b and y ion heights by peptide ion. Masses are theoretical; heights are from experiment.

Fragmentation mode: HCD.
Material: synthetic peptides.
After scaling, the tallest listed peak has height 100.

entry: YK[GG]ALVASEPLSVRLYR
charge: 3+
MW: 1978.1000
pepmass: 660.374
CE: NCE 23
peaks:
136.074 / 3 Imm-Y
175.119 / 1 y1
406.208 / 19 b2
477.246 / 8 b3
502.306 / 9 y8^2
566.827 / 1 y9^2
590.330 / 7 b4
610.343 / 8 y10^2
645.862 / 28 y11^2
689.398 / 6 b5
695.396 / 29 y12^2
751.938 / 30 y13^2
760.435 / 2 b6
787.457 / 100 y14^2
908.526 / 3 y15^2
976.510 / 2 b8

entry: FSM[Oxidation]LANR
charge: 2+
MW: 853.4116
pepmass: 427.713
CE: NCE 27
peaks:
175.119 / 12 y1
235.108 / 29 b2
289.162 / 16 y2
310.663 / 20 y5^2
354.179 / 29 y6^2
360.199 / 65 y3
382.143 / 14 b3
473.283 / 100 y4
495.227 / 2 b4
566.264 / 1 b5
620.318 / 77 y5
707.350 / 75 y6

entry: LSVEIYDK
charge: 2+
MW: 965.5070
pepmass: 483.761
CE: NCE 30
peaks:
147.113 / 9 y1
201.123 / 35 b2
262.140 / 18 y2
383.703 / 4 y6^2
425.203 / 36 y3
429.234 / 9 b4
538.287 / 32 y4
667.330 / 46 y5
766.398 / 69 y6
853.430 / 100 y7

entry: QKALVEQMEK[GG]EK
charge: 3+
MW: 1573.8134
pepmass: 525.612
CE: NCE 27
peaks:
147.113 / 11 y1
259.650 / 1 y3^2
270.679 / 1 b5^2
276.155 / 12 y2
324.172 / 3 y4^2
328.198 / 4 b3
335.200 / 7 b6^2
389.692 / 14 y5^2
399.229 / 12 b7^2
441.282 / 6 b4
453.721 / 11 y6^2
464.750 / 2 b8^2
518.293 / 48 y3
529.271 / 1 b9^2
540.350 / 11 b5
567.777 / 6 y8^2
647.336 / 96 y4
659.837 / 5 y10^2
669.393 / 20 b6
714.861 / 2 b11^2
723.885 / 4 y11^2
778.376 / 100 y5
797.452 / 15 b7
906.435 / 26 y6
928.492 / 2 b8
1035.478 / 9 y7
1134.546 / 2 y8

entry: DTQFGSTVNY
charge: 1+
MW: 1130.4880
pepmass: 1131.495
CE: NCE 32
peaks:
182.081 / 10 y1
217.082 / 35 b2
296.124 / 58 y2
345.140 / 100 b3
395.193 / 10 y3
492.209 / 64 b4
549.230 / 99 b5
636.262 / 20 b6
737.310 / 10 b7

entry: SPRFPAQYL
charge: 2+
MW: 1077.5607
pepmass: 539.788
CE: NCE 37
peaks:
132.102 / 21 y1
185.092 / 2 b2
244.634 / 4 b4^2
293.161 / 15 b5^2
295.165 / 31 y2
328.679 / 9 b6^2
341.193 / 19 b3
392.709 / 2 b7^2
488.262 / 39 b4
585.314 / 3 b5
656.352 / 74 b6
738.382 / 2 y6
784.410 / 100 b7
894.483 / 1 y7
947.473 / 6 b8

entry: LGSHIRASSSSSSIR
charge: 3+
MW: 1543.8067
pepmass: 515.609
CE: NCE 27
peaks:
171.113 / 13 b2
175.119 / 12 y1
258.145 / 4 b3
332.698 / 7 b6^2
368.217 / 5 b7^2
375.235 / 4 y3
395.204 / 8 b4
411.733 / 13 b8^2
455.249 / 11 b9^2
462.267 / 11 y4
498.765 / 8 b10^2
508.288 / 4 b5
519.270 / 32 y10^2
542.281 / 5 b11^2
549.299 / 15 y5
575.812 / 57 y11^2
585.797 / 1 b12^2
629.313 / 4 b13^2
636.331 / 11 y6
644.342 / 29 y12^2
687.858 / 41 y13^2
716.369 / 100 y14^2
723.363 / 8 y7
810.395 / 3 y8
881.432 / 4 y9

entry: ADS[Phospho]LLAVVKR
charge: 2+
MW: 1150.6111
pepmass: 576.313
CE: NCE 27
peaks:
175.119 / 14 y1
187.071 / 5 b2
303.214 / 11 y2
343.240 / 5 y6^2
354.070 / 9 b3
399.782 / 8 y7^2
402.282 / 27 y3
467.154 / 2 b4
483.281 / 21 y8^2
501.351 / 33 y4
540.794 / 5 y9^2
572.388 / 100 y5
580.238 / 3 b5
685.472 / 62 y6
750.343 / 2 b7
798.556 / 20 y7
965.554 / 2 y8

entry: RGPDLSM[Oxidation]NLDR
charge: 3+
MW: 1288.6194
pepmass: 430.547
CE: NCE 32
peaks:
175.119 / 22 y1
214.130 / 6 b2
290.146 / 16 y2
313.666 / 2 b6^2
332.658 / 1 y5^2
376.174 / 1 y6^2
403.230 / 14 y3
426.210 / 100 b4
517.273 / 36 y4
539.294 / 29 b5
626.326 / 10 b6
664.308 / 8 y5
751.340 / 3 y6
773.361 / 2 b7
887.404 / 1 b8

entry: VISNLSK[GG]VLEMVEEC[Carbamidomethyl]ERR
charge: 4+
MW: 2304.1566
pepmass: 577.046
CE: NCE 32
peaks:
166.114 / 7 y2^2
175.119 / 9 y1
213.160 / 25 b2
300.192 / 3 b3
310.650 / 2 y4^2
331.220 / 8 y2
375.172 / 4 y5^2
414.235 / 3 b4
439.693 / 3 y6^2
489.227 / 12 y7^2
527.319 / 3 b5
554.747 / 31 y8^2
564.612 / 4 y12^3
593.622 / 8 y13^3
614.351 / 3 b6
619.269 / 59 y9^2
631.317 / 11 y14^3
669.331 / 6 y15^3
675.811 / 93 y10^2
698.342 / 21 y16^3
725.345 / 84 y11^2
736.037 / 4 y17^3
846.414 / 30 y12^2
856.489 / 4 b7
889.930 / 100 y13^2
946.472 / 30 y14^2
955.557 / 2 b8
1003.493 / 5 y15^2
1047.009 / 5 y16^2

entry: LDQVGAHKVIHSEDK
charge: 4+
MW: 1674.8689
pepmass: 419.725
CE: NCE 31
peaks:
147.113 / 24 y1
229.118 / 20 b2
262.140 / 38 y2
308.140 / 14 y5^2
357.177 / 4 b3
361.185 / 9 b7^2
364.682 / 4 y6^2
364.865 / 7 y9^3
388.544 / 5 y10^3
391.182 / 6 y3
407.551 / 19 y11^3
414.217 / 7 y7^2
440.574 / 11 y12^3
472.253 / 3 b13^3
478.214 / 33 y4
478.264 / 12 y8^2
483.260 / 3 y13^3
510.595 / 7 b14^3
521.602 / 14 y14^3
546.793 / 42 y9^2
610.823 / 100 y11^2
615.273 / 37 y5
660.357 / 74 y12^2
707.875 / 2 b13^2
728.357 / 25 y6
827.426 / 28 y7
948.526 / 2 b9
955.521 / 16 y8
1092.580 / 2 y9